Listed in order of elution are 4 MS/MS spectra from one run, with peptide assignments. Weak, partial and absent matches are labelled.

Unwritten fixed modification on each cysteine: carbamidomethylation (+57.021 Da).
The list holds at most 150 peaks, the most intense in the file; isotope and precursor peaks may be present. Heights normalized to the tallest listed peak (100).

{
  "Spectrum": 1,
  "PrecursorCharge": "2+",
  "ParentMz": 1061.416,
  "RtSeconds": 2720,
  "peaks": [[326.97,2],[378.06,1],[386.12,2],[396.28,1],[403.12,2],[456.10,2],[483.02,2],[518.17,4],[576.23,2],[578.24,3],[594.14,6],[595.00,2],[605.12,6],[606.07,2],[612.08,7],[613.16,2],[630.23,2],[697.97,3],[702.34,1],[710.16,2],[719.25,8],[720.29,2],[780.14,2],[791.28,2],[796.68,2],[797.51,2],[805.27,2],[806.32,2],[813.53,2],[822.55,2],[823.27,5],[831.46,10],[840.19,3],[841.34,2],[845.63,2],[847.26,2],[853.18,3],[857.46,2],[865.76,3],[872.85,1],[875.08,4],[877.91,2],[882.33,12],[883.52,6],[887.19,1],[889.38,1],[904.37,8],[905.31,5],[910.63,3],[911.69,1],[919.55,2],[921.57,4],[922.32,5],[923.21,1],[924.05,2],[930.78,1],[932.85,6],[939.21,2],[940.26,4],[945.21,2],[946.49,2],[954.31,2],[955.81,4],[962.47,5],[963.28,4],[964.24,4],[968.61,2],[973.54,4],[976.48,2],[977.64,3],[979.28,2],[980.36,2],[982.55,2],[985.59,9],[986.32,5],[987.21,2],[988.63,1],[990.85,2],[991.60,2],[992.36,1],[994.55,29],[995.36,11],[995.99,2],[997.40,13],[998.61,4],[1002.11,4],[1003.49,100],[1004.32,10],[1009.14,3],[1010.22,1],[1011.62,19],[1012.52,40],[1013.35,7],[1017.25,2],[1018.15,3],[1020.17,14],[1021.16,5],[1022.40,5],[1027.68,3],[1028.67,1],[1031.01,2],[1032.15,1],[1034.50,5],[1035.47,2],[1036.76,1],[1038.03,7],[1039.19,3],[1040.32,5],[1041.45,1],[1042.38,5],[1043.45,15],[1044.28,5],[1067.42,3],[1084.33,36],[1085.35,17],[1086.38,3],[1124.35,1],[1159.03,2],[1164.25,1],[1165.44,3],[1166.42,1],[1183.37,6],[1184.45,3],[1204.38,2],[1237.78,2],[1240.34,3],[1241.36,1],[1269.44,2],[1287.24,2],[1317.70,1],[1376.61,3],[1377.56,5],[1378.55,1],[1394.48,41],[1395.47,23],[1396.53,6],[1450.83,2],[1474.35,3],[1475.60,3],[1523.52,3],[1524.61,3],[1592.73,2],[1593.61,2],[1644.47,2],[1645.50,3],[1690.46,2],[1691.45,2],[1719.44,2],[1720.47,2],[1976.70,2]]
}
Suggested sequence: EGASSS(+79.97)EPNVSDYNSDNAAK (confidence 50%); else EGASS(+79.97)SEPNVSDYNSDNAAK (confidence 35%); else EGAS(+79.97)SSEPNVSDYNSDNAAK (confidence 15%)
Localization is not certain.
Neutral mass: 2120.817 Da
What each peak is (first sequence):
m/z 518.17: y5
m/z 605.12: y6
m/z 719.25: y7
m/z 882.33: y8
m/z 997.40: y9
m/z 1084.33: y10
m/z 1183.37: y11
m/z 1394.48: y13
m/z 1523.52: y14
m/z 1690.46: y15
m/z 932.85: y17++
m/z 939.21: b9
m/z 1240.34: b12
m/z 979.28: y9-H2O
m/z 1067.42: y10-NH3
m/z 1165.44: y11-H2O
m/z 1377.56: y13-NH3
m/z 710.16: b7-H2O
m/z 922.32: b9-NH3
m/z 940.26: b10-H3PO4
m/z 1020.17: b10-H2O
m/z 1012.52: parent-H3PO4++
m/z 606.07: y6 iso1
m/z 720.29: y7 iso1
m/z 883.52: y8 iso1
m/z 923.21: b9-NH3 iso1
m/z 1085.35: y10 iso1
m/z 1184.45: y11 iso1
m/z 1241.36: b12 iso1
m/z 1378.55: y13-NH3 iso1
m/z 1395.47: y13 iso1
m/z 1524.61: y14 iso1

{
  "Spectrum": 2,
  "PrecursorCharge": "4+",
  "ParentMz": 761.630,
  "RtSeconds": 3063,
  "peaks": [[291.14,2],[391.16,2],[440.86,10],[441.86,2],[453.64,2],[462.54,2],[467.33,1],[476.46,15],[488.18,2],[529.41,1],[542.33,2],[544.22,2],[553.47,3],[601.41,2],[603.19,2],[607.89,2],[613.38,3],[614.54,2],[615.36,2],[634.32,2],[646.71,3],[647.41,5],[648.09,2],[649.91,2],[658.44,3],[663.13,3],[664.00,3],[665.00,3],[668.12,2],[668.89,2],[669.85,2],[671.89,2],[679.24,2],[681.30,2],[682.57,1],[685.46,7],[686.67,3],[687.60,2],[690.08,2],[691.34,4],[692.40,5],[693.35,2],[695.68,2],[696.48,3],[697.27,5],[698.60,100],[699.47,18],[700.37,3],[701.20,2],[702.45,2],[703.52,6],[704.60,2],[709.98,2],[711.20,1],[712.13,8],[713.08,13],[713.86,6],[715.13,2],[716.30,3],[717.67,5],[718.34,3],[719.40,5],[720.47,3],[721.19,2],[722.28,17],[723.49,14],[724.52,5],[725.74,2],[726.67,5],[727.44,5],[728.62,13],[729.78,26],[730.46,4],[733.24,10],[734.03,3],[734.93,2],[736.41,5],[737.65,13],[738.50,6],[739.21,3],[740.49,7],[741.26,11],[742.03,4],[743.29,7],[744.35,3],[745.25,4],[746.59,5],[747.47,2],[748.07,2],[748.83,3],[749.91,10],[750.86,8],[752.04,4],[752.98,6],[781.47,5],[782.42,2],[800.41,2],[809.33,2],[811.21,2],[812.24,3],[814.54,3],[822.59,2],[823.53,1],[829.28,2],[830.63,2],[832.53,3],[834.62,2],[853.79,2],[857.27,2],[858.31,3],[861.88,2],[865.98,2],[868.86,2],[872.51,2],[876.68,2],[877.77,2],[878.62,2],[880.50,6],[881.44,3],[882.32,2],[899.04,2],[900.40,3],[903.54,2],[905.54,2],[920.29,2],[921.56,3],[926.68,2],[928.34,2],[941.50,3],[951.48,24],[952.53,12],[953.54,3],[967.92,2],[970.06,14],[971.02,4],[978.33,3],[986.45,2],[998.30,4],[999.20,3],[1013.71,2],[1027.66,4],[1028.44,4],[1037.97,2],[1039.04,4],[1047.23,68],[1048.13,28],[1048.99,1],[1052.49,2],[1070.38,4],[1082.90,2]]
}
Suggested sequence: KAEAAAAPAVAPGPAQPGHVS(+79.97)PTPATTSPGEK (confidence 65%); else KAEAAAAPAVAPGPAQPGHVSPTPATTS(+79.97)PGEK (confidence 20%); else KAEAAAAPAVAPGPAQPGHVSPT(+79.97)PATTSPGEK (confidence 10%)
Localization is not certain.
Neutral mass: 3042.491 Da
What each peak is (first sequence):
m/z 970.06: y19++
m/z 1047.23: y21++
m/z 698.60: y21+++
m/z 722.28: y22+++
m/z 542.33: b6
m/z 613.38: b7
m/z 781.47: b9
m/z 880.50: b10
m/z 440.86: b10++
m/z 951.48: b11
m/z 476.46: b11++
m/z 749.91: b17++
m/z 741.26: b17-H2O++ or b17-NH3++
m/z 782.42: b9 iso1
m/z 881.44: b10 iso1
m/z 952.53: b11 iso1

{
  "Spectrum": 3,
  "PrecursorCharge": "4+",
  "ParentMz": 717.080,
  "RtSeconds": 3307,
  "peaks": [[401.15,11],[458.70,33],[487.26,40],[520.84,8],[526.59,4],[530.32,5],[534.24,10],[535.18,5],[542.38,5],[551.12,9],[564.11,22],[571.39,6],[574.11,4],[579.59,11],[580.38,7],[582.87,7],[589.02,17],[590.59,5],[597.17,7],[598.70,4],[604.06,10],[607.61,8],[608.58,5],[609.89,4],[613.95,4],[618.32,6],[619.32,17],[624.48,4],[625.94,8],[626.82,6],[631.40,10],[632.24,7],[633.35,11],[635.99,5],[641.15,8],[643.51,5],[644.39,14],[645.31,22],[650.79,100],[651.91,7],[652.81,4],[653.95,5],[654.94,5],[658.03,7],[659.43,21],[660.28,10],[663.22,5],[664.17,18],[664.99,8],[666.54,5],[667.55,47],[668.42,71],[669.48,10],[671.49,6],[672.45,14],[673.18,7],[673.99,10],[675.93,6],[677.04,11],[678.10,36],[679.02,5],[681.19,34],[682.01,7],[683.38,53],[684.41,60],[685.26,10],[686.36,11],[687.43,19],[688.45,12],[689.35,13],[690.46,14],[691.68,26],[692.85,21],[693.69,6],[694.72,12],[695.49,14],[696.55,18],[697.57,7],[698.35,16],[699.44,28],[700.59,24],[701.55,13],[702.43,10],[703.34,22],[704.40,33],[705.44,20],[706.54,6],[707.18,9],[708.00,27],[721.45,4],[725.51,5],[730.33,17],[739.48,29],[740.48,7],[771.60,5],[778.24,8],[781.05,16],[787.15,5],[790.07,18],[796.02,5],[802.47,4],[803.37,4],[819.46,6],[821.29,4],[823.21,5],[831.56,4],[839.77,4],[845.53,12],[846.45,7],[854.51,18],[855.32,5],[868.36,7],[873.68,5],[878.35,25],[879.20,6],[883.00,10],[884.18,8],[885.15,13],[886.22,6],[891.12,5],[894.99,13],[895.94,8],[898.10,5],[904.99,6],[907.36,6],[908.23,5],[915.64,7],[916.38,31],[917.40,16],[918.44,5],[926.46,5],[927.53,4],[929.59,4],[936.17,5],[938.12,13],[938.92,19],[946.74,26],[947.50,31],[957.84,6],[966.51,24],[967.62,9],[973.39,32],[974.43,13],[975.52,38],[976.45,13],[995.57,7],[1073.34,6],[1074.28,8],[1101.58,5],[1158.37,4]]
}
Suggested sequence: LTVENS(+79.97)PKQETGITEGQGPVGEEEEK (confidence 80%); else LT(+79.97)VENSPKQETGITEGQGPVGEEEEK (confidence 15%)
Localization is not certain.
Neutral mass: 2864.291 Da
What each peak is (first sequence):
m/z 534.24: y4
m/z 663.22: y5
m/z 819.46: y7
m/z 916.38: y8
m/z 458.70: y8++
m/z 973.39: y9
m/z 487.26: y9++
m/z 1101.58: y10
m/z 694.72: y13++
m/z 894.99: y17++
m/z 604.06: b10++
m/z 739.48: b13++
m/z 790.07: b14++
m/z 854.51: b15++
m/z 883.00: b16++
m/z 975.52: b18++
m/z 690.46: b13-H3PO4++
m/z 898.10: b17-H3PO4++
m/z 926.46: b18-H3PO4++
m/z 917.40: y8 iso1
m/z 974.43: y9 iso1

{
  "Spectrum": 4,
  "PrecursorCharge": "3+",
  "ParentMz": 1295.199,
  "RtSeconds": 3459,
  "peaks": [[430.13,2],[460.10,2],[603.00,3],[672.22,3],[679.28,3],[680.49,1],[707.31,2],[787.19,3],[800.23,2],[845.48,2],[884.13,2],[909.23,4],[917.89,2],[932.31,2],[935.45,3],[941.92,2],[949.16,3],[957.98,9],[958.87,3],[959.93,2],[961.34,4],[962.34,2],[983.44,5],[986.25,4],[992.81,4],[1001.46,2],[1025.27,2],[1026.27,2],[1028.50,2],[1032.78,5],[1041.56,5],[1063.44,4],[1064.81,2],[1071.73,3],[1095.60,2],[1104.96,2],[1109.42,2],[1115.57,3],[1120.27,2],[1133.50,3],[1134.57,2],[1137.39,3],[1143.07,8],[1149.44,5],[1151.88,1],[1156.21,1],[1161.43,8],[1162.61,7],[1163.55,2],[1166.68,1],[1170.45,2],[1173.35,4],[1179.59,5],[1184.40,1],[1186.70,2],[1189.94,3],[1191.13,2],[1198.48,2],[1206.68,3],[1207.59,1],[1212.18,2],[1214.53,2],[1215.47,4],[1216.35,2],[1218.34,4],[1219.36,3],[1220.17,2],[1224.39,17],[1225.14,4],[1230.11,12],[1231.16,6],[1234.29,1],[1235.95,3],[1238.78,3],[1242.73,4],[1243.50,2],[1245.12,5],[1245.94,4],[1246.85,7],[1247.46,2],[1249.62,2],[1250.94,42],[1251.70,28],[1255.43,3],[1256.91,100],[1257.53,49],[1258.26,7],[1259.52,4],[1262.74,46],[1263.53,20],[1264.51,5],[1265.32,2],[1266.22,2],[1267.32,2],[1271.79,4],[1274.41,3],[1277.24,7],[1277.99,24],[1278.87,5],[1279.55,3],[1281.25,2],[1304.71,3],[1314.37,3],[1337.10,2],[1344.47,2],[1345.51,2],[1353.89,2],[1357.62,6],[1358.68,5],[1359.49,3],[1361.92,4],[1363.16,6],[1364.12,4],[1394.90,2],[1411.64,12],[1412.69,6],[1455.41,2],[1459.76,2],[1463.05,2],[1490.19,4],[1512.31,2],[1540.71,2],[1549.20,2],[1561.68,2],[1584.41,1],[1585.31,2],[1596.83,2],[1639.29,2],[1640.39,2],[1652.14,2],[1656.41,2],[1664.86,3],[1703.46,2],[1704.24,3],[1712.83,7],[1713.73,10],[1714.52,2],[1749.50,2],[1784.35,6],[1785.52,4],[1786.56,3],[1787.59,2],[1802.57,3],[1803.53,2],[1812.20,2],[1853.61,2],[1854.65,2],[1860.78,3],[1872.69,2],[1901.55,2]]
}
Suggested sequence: ETTQPETCDGHGCETVS(+79.97)PSNSATPVSLGVQS(+79.97)PEHK (confidence 75%)
Neutral mass: 3882.575 Da
What each peak is:
m/z 961.34: y8
m/z 1161.43: y10
m/z 1357.62: y12
m/z 957.98: y18++
m/z 1041.56: y19++
m/z 1411.64: y26++
m/z 1802.57: b16
m/z 707.31: y6-H3PO4
m/z 1063.44: y10-H3PO4
m/z 1259.52: y12-H3PO4
m/z 1713.73: y16-NH3
m/z 1277.99: y23-NH3++
m/z 1262.74: parent-H3PO4+++
m/z 962.34: y8 iso1
m/z 1358.68: y12 iso1
m/z 1803.53: b16 iso1

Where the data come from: The sample derives from Mus musculus. The sample: material: hippocampus; time: 9 months of age; extract: TiO2-enriched phosphopeptides. Proteolytic enzyme: trypsin. Which instrument and fragmentation? LTQ Orbitrap Elite and CID. Low-resolution MS/MS; allow 0.5 m/z on fragment masses.